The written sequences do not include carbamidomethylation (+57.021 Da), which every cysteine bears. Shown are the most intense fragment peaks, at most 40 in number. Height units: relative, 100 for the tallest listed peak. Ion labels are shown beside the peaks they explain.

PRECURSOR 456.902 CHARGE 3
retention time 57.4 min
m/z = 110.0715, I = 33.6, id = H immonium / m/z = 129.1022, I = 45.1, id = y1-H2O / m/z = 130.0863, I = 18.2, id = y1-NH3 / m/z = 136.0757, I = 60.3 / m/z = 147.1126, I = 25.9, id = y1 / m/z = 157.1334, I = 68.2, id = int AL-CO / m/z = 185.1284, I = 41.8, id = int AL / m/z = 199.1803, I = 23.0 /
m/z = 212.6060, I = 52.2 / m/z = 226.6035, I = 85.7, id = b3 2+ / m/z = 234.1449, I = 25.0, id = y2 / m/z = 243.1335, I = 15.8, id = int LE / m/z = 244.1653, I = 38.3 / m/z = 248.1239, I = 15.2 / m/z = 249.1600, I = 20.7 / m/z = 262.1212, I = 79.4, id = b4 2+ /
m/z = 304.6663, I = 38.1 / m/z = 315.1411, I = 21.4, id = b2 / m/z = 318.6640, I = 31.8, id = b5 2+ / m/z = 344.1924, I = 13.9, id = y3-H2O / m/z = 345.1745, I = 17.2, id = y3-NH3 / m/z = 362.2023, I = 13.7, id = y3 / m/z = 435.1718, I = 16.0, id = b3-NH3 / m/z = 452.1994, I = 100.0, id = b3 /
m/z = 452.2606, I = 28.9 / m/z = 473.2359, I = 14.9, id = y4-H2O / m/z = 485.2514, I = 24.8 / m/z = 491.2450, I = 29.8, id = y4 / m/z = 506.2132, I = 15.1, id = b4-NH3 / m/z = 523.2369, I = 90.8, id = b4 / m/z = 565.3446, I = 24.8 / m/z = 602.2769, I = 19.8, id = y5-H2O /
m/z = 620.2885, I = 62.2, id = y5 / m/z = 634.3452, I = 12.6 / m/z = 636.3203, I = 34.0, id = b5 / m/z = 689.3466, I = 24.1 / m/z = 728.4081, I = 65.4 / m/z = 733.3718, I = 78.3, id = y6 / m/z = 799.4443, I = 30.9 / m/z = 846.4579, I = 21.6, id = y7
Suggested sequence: (carb)-RDHALLEEQSK - 0.99
Modified residues: carbamylation on the N-terminus; Calculated monoisotopic mass: 1367.6793 Da; Bonds covered: 9 of 10

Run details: The specimen is from Homo sapiens. Recorded for this sample: material: cell line; strain: SNU119. Proteins were proteolysed with trypsin. Fragmentation mode: HCD.